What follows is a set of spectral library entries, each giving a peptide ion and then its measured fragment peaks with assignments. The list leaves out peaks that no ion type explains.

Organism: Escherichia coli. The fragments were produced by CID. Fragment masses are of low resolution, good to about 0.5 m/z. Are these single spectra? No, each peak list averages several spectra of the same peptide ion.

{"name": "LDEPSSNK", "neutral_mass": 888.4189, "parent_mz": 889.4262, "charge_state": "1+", "moz": [514.30, 532.30, 533.30, 643.30, 661.30, 662.30, 725.30, 871.40], "height": [1432, 7715, 349, 10000, 7534, 251, 339, 2529], "label": ["a5 or y5-H2O", "y5", "y5 isotope", "y6-H2O", "y6", "y6 isotope", "b7-H2O", "parent-H2O"]}
Probability correct: 99%

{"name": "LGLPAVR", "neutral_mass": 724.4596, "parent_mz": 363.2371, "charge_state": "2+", "moz": [171.00, 221.60, 278.30, 284.20, 442.30, 443.30, 555.30, 556.40, 612.30, 613.40], "height": [314, 556, 1191, 1896, 10000, 1664, 533, 115, 613, 157], "label": ["b2", "y4++", "y5++", "b3", "y4", "y4 isotope", "y5", "y5 isotope", "y6", "y6 isotope"]}
Probability correct: 95%